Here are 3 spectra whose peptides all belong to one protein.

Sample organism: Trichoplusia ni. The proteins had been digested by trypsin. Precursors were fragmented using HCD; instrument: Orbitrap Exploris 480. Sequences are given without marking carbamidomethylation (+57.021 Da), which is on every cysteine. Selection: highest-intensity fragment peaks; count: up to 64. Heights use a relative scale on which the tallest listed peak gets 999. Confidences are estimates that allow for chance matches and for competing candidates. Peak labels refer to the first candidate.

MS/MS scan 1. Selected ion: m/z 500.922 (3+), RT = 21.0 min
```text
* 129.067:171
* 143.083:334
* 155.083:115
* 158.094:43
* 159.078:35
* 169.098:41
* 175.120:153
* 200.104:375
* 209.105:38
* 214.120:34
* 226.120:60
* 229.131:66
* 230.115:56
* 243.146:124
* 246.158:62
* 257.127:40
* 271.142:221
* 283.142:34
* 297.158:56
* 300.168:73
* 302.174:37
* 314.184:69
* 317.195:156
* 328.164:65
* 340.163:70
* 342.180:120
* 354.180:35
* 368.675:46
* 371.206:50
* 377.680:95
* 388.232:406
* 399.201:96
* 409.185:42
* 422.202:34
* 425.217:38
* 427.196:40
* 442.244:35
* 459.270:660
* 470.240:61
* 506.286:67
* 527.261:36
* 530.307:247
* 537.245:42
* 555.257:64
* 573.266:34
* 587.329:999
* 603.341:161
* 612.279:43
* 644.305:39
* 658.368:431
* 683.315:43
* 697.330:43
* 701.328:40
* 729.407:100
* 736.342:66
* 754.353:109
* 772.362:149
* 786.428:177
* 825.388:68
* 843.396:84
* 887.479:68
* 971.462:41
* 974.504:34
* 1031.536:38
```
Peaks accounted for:
175.120	y1+
246.158	y2+
317.195	y3+
388.232	y4+
459.270	y5+
530.307	y6+
587.329	y7+
658.368	y8+
729.407	y9+
786.428	y10+
887.479	y11+
974.504	y12+
1031.536	y13+
143.083	b2+
200.104	b3+
271.142	b4+
342.180	b5+
399.201	b6+
470.240	b7+
527.261	b8+
772.362	b11+
843.396	b12+
971.462	b14+
158.094	y1-NH3+
229.131	y2-NH3+
300.168	y3-NH3+
371.206	y4-NH3+
442.244	y5-NH3+
697.330	b10-H2O+
754.353	b11-H2O+
825.388	b12-H2O+
243.146	a4+
314.184	a5+
129.067	int. AG
159.078	int. TG
214.120	int. AAA
230.115	int. TGA
257.127	int. GAAG
Candidate peptides:
* AAGAAGAGSTGAAGAAAAAR	almost certain

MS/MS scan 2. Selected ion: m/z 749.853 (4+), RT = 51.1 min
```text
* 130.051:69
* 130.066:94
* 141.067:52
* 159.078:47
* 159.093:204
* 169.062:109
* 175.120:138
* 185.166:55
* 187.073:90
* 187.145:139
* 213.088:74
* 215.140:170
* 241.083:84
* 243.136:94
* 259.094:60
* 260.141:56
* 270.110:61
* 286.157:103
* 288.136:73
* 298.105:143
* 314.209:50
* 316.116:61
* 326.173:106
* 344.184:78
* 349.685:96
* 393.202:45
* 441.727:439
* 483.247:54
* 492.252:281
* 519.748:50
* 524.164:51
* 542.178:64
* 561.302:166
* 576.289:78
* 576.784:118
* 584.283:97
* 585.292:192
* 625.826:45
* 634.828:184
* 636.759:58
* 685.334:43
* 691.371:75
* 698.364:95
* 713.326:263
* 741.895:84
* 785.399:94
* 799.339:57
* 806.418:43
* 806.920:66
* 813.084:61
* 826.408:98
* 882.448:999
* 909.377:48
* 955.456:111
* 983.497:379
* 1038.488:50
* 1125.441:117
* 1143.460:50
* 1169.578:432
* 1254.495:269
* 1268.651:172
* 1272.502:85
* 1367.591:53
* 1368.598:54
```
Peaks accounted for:
175.120	y1+
561.302	y5+
698.364	y6+
349.685	y6++
785.399	y7+
393.202	y7++
882.448	y8+
441.727	y8++
983.497	y9+
492.252	y9++
1169.578	y10+
585.292	y10++
1268.651	y11+
634.828	y11++
691.371	y12++
741.895	y13++
806.418	y14++
813.084	y21+++
187.073	b2+
316.116	b3+
1143.460	b10+
1272.502	b11+
636.759	b11++
483.247	y9-H2O++
576.289	y10-H2O++
576.784	y10-NH3++
625.826	y11-H2O++
169.062	b2-H2O+
298.105	b3-H2O+
542.178	b5-H2O+
909.377	b8-H2O+
1125.441	b10-H2O+
1254.495	b11-H2O+
1367.591	b12-H2O+
799.339	b14-H2O++
159.078	a2+
187.145	int. TL-CO
213.088	int. DP
215.140	int. TL
241.083	int. EE-H2O
243.136	int. EL
259.094	int. EE
260.141	int. WT-CO
286.157	int. VW
288.136	int. WT
314.209	int. TLV
326.173	int. LET-H2O
344.184	int. LET
584.283	int. PRNSE
713.326	int. PRNSEE
159.093	immonium W
806.920	y14++ M+1
1368.598	b12-H2O+ M+1
Candidate peptides:
* EGEEDPRNSEELETLVWTPSHGLTDR	almost certain

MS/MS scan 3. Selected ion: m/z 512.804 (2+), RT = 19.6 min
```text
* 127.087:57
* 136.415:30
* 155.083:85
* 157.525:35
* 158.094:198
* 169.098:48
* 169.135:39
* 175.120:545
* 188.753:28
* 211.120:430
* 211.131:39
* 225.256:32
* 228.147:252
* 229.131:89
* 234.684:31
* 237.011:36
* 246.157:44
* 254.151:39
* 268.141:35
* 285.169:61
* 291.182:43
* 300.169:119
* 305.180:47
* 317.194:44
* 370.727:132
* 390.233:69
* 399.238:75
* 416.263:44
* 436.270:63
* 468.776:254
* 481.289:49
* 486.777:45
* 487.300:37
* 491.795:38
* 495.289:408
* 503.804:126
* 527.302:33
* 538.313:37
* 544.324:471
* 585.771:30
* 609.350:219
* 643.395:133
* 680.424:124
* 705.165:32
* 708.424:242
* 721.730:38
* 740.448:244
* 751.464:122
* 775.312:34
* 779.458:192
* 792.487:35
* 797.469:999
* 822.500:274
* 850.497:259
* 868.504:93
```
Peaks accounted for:
175.120	y1+
246.157	y2+
317.194	y3+
416.263	y4+
487.300	y5+
544.324	y6+
643.395	y7+
740.448	y8+
370.727	y8++
797.469	y9+
399.238	y9++
228.147	b2+
285.169	b3+
481.289	b5+
538.313	b6+
609.350	b7+
305.180	b7++
708.424	b8+
779.458	b9+
390.233	b9++
850.497	b10+
158.094	y1-NH3+
229.131	y2-NH3+
300.169	y3-NH3+
527.302	y6-NH3+
468.776	y10-NH3++
211.120	b2-NH3+
268.141	b3-NH3+
680.424	a8+
751.464	a9+
822.500	a10+
503.804	p-H2O++
127.087	int. GP-CO
155.083	int. GP
254.151	int. GPV
Candidate peptides:
* ARGPVGAVAAR	almost certain

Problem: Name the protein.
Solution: Metastasis-associated protein MTA3 (LOC113504993, A0A7E5WRR6).

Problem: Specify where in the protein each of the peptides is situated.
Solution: EGEEDPRNSEELETLVWTPSHGLTDR (203-228), AAGAAGAGSTGAAGAAAAAR (585-604), ARGPVGAVAAR (605-615).

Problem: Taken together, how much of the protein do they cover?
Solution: They cover 7% of the protein, 57 of its 843 residues.